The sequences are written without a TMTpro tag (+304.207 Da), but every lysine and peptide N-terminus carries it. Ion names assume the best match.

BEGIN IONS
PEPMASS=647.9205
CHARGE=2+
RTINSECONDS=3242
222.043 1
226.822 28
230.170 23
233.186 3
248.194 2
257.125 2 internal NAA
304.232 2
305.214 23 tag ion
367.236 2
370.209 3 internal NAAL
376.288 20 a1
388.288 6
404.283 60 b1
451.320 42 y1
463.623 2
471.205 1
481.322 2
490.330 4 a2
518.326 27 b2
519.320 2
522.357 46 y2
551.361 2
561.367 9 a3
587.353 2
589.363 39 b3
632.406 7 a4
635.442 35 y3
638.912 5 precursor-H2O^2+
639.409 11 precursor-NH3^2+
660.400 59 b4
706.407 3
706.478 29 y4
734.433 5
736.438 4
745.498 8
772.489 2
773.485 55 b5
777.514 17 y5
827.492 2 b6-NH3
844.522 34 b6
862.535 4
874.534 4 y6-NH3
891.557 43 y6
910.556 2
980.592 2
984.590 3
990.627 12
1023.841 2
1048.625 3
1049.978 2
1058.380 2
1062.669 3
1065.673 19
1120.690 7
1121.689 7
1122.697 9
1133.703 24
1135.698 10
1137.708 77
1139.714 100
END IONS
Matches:
1. VNAALAK	99%
PTMs: only the fixed ones
Elemental formula: C46[13C]14H105N11[15N]4O15
Monoisotopic mass: 1293.8266 Da
Error: -0.1 ppm
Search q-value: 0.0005
Order not shown by the fragments: none

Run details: Proteins were subjected to digestion with trypsin. Instrument | Orbitrap Fusion Lumos.